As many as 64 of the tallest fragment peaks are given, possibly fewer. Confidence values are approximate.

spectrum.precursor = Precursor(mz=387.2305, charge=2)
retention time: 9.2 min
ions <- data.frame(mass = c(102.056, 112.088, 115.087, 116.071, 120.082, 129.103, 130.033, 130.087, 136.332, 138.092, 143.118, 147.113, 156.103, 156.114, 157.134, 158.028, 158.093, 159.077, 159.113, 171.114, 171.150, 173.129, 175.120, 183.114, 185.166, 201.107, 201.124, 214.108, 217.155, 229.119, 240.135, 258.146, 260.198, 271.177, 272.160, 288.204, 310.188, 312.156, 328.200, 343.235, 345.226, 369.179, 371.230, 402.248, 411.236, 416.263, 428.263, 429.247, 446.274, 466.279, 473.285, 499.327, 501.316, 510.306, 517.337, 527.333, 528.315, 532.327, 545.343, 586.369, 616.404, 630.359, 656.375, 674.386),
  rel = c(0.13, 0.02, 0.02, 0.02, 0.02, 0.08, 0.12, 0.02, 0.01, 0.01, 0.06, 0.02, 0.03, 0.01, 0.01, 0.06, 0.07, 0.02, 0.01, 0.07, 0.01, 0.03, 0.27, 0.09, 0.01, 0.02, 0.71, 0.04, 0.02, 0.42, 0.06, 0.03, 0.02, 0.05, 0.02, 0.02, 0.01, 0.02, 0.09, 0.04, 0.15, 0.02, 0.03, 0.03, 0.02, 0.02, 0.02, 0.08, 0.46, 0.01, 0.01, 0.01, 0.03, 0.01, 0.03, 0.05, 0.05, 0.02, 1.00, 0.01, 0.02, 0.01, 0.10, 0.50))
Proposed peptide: VEVTGIR - 0.99
Modifications: none; Formula: C33H60N10O11; Error: +2.8 ppm; Bonds covered: 6 of 6; Protein match: Photosystem I reaction center subunit XII (FJR39_01975, A0ACC7S0R1); Taxon: Dolichospermum flos-aquae; Observed mass: 772.446 Da
Peak labels:
175.12,y1
288.20,y2
345.23,y3
446.27,y4
545.34,y5
674.39,y6
229.12,b2
158.09,y1-NH3
271.18,y2-NH3
328.20,y3-NH3
428.26,y4-H2O
429.25,y4-NH3
527.33,y5-H2O
528.32,y5-NH3
656.38,y6-H2O
201.12,a2
143.12,int(GI-CO)
159.08,int(TG)
171.11,int(GI)
240.14,int(VTG-H2O)
258.15,int(VTG)
272.16,int(TGI)
371.23,int(VTGI)
102.06,E immonium
112.09,R-NH3 immonium

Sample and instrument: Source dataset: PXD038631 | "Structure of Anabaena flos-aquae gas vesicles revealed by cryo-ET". In terms of species, the sample is from Dolichospermum flos-aquae 04-10. The sample: material: purified gas vesicles; treatment: cross-linker DSSO. The digestion used trypsin. Instrument used: Q Exactive HF. Fragmentation used: HCD.